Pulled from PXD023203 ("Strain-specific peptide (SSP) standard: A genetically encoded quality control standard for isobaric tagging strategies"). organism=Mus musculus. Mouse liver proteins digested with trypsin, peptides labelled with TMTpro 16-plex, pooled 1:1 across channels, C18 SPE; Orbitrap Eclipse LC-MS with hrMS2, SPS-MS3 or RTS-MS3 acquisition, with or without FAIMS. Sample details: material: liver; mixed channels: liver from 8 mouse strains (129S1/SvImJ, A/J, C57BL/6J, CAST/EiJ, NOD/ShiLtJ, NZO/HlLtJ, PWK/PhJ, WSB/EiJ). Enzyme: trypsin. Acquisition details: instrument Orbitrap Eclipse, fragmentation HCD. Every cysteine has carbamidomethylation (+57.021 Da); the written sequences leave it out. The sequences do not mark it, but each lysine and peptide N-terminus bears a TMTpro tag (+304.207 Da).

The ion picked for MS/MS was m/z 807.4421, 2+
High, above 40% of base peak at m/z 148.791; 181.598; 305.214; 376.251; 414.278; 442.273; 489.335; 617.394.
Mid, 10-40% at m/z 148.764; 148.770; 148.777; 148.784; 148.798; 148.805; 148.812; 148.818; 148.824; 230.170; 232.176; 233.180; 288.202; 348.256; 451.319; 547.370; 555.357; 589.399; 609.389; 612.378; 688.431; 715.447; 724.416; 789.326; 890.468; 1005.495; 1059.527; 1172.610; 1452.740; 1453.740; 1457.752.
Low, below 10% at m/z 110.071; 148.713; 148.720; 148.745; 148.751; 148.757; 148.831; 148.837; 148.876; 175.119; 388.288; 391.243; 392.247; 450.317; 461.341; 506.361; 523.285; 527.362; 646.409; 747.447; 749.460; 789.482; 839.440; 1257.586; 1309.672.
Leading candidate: HIGYDDSAK [confident]
Modifications: only the fixed ones; Calculated monoisotopic mass: 1612.8706 Da; Precursor error: -0.6 ppm; Intensity explained: 32%; Backbone bonds with an ion: 7 of 8; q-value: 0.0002; Source protein: S-adenosylmethionine synthase isoform type-1 (Mat1a, Q91X83); Protein positions: 90-98; Organism: Mus musculus; Precursor neutral mass: 1612.870 Da; Order taken from the database: S7-A8
Fragment matches: 110.07 is imm. H | 305.21 is whole tag | 414.28 is a1 | 442.27 is b1 | 451.32 is y1 | 527.36 is a2 | 555.36 is b2 | 609.39 is y3 | 612.38 is b3 | 724.42 is y4 | 839.44 is y5 | 890.47 is b5 | 1005.50 is b6 | 1059.53 is y7 | 1172.61 is y8